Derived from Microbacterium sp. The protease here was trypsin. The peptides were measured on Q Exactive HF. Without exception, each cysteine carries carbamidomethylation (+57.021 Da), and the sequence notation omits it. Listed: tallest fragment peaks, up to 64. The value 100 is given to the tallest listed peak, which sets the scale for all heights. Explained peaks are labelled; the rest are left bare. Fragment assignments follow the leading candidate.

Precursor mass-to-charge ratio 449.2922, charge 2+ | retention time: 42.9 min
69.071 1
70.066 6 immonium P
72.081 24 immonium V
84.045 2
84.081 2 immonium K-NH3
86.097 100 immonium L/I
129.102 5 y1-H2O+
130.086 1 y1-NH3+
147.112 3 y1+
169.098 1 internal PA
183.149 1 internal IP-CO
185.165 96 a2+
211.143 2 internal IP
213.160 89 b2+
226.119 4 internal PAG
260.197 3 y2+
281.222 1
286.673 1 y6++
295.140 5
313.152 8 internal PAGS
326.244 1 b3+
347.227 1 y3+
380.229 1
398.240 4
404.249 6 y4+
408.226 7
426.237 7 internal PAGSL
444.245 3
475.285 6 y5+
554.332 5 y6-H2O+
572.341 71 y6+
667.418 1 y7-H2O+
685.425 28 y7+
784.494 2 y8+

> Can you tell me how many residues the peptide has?
Length: 9 residues.

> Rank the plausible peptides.
LVIPAGSLK
Estimated probability: 0.99

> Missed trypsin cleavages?
It has none.

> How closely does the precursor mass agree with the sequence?
Expected m/z 449.2920; deviation +0.4 ppm.